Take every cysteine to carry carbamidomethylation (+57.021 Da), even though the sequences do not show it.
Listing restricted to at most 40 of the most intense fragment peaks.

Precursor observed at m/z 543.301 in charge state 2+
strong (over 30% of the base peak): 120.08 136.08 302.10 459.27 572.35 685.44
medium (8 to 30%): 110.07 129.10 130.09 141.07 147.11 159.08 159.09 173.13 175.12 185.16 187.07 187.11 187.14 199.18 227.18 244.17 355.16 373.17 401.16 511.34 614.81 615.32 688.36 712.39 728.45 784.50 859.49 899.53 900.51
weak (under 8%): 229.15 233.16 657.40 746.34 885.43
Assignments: 175.12: y1 +R; 459.27: y4 +NAV; 572.35: y5 +L; 685.44: y6 +L; 784.50: y7 +V; 899.53: y8 +D; 187.07: b2 +AD; 302.10: b3 +D; 401.16: b4 +V; 159.08: a2; 373.17: a4; 199.18: int. LL-28; 227.18: int. LL
Top hit: ADDVLLNAVR
Confidence: high
Chemical formula: C46H80N14O16 | Intensity explained: 55% | Measured neutral mass: 1084.587 Da

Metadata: Protease used: trypsin. Spectra were acquired by HCD fragmentation; the instrument was LTQ Orbitrap.